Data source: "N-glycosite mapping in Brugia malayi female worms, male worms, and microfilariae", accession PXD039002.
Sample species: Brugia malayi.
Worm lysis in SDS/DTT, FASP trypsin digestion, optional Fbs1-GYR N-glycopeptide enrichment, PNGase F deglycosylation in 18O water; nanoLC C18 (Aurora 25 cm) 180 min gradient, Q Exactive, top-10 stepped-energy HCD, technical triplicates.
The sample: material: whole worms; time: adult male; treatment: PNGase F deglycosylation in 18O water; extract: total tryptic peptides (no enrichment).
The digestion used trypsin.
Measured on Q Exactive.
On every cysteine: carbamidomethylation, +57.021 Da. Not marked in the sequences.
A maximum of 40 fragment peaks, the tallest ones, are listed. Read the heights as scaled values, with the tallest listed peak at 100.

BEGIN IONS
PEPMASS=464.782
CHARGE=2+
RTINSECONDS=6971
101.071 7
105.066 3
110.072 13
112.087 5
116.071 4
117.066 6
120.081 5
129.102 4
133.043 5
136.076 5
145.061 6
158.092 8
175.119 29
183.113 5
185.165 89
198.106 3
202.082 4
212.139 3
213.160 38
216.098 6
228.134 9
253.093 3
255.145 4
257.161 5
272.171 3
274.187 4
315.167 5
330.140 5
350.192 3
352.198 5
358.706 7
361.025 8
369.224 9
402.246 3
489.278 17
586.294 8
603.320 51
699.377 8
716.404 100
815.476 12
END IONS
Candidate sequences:
1. LVINSQVR | almost certain
PTMs: none
Molecular formula: C40H73N13O12
Protein's organism: Brugia malayi
Fragment annotation: 101.07 Q immonium, 112.09 R-NH3 immonium, 158.09 y1-NH3, 175.12 y1, 185.17 a2, 202.08 internal NS, 213.16 b2, 216.10 internal SQ, 228.13 internal IN, 257.16 y2-NH3, 274.19 y2, 315.17 internal INS, 330.14 internal NSQ, 350.19 y6-NH3++, 358.71 y6++, 402.25 y3, 489.28 y4, 586.29 y5-NH3, 603.32 y5, 699.38 y6-NH3, 716.40 y6, 815.48 y7